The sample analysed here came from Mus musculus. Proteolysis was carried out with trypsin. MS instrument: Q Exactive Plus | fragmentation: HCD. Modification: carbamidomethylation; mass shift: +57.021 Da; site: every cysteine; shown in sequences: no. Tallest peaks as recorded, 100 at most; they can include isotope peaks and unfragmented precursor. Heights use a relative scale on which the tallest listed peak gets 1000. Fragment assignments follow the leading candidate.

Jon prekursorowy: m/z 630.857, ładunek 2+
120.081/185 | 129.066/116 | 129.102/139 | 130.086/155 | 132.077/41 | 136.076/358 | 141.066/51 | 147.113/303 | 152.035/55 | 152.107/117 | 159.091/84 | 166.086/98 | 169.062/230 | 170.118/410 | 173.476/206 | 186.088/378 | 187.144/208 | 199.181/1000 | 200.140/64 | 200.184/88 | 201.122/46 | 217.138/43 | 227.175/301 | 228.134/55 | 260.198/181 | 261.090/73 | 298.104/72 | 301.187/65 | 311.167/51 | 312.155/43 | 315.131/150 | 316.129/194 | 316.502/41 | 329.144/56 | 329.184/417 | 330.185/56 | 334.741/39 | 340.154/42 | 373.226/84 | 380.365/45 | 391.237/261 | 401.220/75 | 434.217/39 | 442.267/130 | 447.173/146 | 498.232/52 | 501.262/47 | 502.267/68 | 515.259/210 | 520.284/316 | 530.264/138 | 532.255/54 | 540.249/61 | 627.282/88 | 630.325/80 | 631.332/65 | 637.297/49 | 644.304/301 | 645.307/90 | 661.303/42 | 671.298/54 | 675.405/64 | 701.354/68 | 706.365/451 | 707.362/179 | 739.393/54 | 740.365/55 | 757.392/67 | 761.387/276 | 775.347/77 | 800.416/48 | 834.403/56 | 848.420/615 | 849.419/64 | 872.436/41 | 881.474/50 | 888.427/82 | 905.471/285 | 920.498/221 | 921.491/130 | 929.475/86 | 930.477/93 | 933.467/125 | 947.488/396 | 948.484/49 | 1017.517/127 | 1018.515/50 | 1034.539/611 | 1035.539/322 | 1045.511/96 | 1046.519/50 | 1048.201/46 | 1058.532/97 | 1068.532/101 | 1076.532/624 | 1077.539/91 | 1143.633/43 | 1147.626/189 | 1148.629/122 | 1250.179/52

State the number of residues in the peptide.
9 residues long.

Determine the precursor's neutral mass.
Taking the proton mass 1.00728 off the m/z and then multiplying by 2 gives 1259.699 Da.

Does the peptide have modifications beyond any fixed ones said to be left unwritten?
Yes. On the peptide: hydroxyisobutyrylation on K4.

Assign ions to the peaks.
* 147.113 = y1
* 260.198 = y2
* 391.237 = y3
* 520.284 = y4
* 706.365 = y5
* 920.498 = y6
* 1034.539 = y7
* 1147.626 = y8
* 227.175 = b2
* 501.262 = b7²⁺
* 129.102 = y1-H2O
* 130.086 = y1-NH3
* 373.226 = y3-H2O
* 502.267 = y4-H2O
* 1017.517 = y7-NH3
* 199.181 = a2
* 442.267 = int LNK[hydroxyisobutyryl]
* 447.173 = int WEM
* 530.264 = int K[hydroxyisobutyryl]WE
* 644.304 = int NK[hydroxyisobutyryl]WE
* 661.303 = int K[hydroxyisobutyryl]WEM
* 159.091 = imm(W)
* 200.184 = a2 isotope
* 645.307 = int NK[hydroxyisobutyryl]WE isotope
* 707.362 = y5 isotope
* 1018.515 = y7-NH3 isotope
* 1035.539 = y7 isotope
* 1148.629 = y8 isotope

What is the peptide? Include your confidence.
  ILNK[hydroxyisobutyryl]WEMLK (confidence 90%)

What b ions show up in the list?
b2 and b7.

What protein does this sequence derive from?
Serine/threonine-protein kinase MRCK alpha (Cdc42bpa, Q3UU96), residues 107 to 115; it is shared, with other genes numbering 1.